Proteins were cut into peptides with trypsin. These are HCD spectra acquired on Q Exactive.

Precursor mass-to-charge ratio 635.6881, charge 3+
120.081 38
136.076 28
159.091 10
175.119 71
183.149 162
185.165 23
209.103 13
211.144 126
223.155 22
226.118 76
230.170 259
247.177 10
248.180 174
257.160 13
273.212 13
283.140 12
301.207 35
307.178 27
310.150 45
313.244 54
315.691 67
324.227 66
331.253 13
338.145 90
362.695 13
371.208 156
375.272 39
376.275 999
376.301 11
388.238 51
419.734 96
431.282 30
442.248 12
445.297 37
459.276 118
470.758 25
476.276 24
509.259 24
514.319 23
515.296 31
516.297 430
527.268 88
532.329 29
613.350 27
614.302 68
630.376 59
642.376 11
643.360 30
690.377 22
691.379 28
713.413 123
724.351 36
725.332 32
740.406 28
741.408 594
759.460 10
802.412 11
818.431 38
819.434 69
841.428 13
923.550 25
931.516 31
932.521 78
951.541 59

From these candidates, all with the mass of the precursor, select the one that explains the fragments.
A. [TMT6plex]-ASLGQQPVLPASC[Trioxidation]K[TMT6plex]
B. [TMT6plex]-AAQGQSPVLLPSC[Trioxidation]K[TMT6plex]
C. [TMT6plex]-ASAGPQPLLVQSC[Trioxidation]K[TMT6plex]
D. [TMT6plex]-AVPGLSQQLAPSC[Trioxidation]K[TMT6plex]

Answer: C
Per candidate, the matched b and y ions number 5 for A, 4 for B, 11 for C and 4 for D.

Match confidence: 0.90
Peak labels:
ion	m/z
internal PL-CO	183.15
internal PL	211.14
internal PQ	226.12
tag ion	230.17
a1	273.21
internal GPQ	283.14
b1	301.21
internal PLL	324.23
y1	376.28
b2	388.24
a3	431.28
b3	459.28
y2-H2O	509.26
b4	516.30
y2	527.27
b5	613.35
y3	614.30
a6	713.41
y4-H2O	724.35
y4-NH3	725.33
b6	741.41
y5	841.43
a8	923.55
b8	951.54